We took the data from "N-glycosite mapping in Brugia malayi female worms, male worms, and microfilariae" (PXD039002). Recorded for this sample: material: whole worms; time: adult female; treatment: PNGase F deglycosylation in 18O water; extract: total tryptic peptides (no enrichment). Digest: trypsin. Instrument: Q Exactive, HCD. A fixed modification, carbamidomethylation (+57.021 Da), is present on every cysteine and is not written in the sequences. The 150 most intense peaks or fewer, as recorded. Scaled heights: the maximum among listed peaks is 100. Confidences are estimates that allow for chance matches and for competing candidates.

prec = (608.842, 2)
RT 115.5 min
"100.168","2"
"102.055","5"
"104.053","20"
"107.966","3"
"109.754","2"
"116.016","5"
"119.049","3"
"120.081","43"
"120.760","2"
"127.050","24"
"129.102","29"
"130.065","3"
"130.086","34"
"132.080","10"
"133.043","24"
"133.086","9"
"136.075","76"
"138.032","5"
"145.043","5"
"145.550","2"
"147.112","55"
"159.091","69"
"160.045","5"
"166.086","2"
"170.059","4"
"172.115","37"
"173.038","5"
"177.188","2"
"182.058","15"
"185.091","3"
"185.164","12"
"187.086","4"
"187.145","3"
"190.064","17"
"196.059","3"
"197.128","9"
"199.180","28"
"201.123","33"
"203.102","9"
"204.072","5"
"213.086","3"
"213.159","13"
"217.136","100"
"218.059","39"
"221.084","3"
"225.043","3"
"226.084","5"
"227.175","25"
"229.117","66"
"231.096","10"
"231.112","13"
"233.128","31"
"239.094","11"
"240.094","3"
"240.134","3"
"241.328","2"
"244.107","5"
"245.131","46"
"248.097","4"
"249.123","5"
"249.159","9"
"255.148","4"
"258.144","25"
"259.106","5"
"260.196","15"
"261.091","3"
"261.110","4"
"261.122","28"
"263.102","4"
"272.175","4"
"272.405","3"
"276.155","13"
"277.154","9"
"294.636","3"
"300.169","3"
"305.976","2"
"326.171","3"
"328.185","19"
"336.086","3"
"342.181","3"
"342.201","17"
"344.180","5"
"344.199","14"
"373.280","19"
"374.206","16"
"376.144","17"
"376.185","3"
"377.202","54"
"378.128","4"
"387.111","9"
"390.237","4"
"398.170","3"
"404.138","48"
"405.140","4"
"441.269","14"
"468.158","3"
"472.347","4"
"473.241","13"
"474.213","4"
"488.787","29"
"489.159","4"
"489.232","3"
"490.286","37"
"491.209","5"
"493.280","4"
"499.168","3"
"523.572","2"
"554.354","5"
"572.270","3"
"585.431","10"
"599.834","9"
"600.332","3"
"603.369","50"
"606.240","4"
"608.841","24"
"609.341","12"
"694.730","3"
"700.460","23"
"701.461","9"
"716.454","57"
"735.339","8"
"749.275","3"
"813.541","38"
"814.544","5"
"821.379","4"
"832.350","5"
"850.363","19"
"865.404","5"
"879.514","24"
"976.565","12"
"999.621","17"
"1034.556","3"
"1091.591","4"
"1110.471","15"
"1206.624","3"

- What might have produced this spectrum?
  - CGWIDLVLLK - 99%

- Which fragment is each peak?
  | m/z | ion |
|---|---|
| 129.10 | y(1)-H2O |
| 130.09 | y(1)-NH3 |
| 133.04 | a(1) |
| 147.11 | y(1) |
| 159.09 | W immonium |
| 190.06 | a(2) |
| 218.06 | b(2) |
| 260.20 | y(2) |
| 328.19 | internal DLV |
| 342.20 | internal IDL |
| 373.28 | y(3) |
| 376.14 | a(3) |
| 404.14 | b(3) |
| 405.14 | b(3) isotope |
| 441.27 | internal IDLV |
| 472.35 | y(4) |
| 585.43 | y(5) |
| 599.83 | parent-H2O²⁺ |
| 600.33 | parent-H2O²⁺ isotope |
| 608.84 | parent²⁺ |
| 609.34 | parent²⁺ isotope |
| 700.46 | y(6) |
| 701.46 | y(6) isotope |
| 813.54 | y(7) |
| 814.54 | y(7) isotope |
| 999.62 | y(8) |

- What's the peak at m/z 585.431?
  m/z: 585.431 | Ion: y(5) | Description: the last 5 residues (LVLLK), charge 1+

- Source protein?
  Adenylosuccinate synthetase (Bm1_50695, A8QE42), residues 316 to 325 (not unique: other genes encoding it, 1).